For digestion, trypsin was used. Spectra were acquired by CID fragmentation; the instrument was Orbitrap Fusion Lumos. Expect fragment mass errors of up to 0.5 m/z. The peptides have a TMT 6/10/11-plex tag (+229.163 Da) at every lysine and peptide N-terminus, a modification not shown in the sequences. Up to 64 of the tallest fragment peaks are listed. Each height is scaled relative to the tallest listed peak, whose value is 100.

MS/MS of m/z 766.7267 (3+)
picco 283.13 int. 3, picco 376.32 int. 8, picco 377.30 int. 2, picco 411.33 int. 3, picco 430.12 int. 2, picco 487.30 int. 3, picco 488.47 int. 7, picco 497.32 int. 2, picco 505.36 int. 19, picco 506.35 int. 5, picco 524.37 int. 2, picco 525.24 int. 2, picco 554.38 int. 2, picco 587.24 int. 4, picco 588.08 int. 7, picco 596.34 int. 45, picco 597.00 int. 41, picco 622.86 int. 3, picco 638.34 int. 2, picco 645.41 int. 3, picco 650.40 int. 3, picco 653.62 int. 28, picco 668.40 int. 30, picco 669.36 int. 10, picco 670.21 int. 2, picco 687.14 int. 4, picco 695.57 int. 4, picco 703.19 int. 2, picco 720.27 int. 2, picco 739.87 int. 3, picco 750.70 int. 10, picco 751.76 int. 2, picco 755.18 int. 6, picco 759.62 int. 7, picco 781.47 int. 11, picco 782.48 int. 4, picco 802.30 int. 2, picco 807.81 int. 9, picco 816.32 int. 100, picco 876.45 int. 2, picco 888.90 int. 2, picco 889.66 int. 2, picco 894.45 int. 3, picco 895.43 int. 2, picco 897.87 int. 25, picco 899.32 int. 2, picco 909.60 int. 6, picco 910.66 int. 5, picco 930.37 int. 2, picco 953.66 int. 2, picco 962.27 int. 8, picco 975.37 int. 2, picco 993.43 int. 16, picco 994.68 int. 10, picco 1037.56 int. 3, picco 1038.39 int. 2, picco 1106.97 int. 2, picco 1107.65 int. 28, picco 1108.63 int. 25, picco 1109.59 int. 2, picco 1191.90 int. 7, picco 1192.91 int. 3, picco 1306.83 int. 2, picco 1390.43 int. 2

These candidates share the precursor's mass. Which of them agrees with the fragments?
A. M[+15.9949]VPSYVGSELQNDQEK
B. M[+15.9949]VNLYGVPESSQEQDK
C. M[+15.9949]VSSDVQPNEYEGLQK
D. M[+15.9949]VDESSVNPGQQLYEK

Option D: M[+15.9949]VDESSVNPGQQLYEK.

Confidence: near certain
Peak identities: y1 (376.32); b1 (377.30); y2-H2O (487.30); y2 (505.36); y2 isotope (506.35); y8++ (596.34); y3-H2O (650.40); y9++ (653.62); y3 (668.40); y3 isotope (669.36); b11++ (695.57); b4 (720.27); b12-H2O++ (750.70); b12++ (759.62); y4 (781.47); y4 isotope (782.48); b13++ (816.32); b6-H2O (876.45); b6 (894.45); b6 isotope (895.43); b14++ (897.87); y5 (909.60); b15++ (962.27); b7 (993.43); y6 (1037.56); y6 isotope (1038.39); b8 (1107.65); b8 isotope (1108.63)